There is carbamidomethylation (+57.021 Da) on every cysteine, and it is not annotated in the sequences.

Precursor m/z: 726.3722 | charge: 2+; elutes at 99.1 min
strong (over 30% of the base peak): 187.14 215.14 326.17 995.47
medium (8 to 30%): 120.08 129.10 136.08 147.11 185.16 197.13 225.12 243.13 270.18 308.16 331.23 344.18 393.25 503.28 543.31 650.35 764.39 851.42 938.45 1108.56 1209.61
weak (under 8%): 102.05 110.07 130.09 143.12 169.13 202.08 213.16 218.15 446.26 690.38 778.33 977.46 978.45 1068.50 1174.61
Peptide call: ELTLGSSNFGDLAK
Est. probability: 99%
PTMs: none; Formula: C63H102N16O23; Theoretical neutral mass: 1450.7304 Da; Error: -0.4 ppm; Backbone bonds with an ion: 12 of 13; Protein match: Tetraspanin (MEDL_9921, A0A8S3QE96); Observed mass: 1450.730 Da; Stretches of unproven order: E1-L2
Peak assignments: a1 (102.05); immonium F (120.08); y1-H2O (129.10); y1-NH3 (130.09); y1 (147.11); internal SN (202.08); a2 (215.14); y2 (218.15); b2-H2O (225.12); b2 (243.13); b3-H2O (326.17); y3 (331.23); b3 (344.18); y4 (446.26); y5 (503.28); y6 (650.35); y7 (764.39); y8 (851.42); y9 (938.45); y10-H2O (977.46); y10-NH3 (978.45); y10 (995.47); y11 (1108.56); y12 (1209.61)

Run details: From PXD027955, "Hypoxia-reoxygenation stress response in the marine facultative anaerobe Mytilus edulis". The sample was prepared from Mytilus edulis. Recorded for this sample: material: digestive gland mitochondria; extract: phosphoprotein enrichment; treatment: normoxic control. Proteins were proteolysed with trypsin. Run on Q Exactive.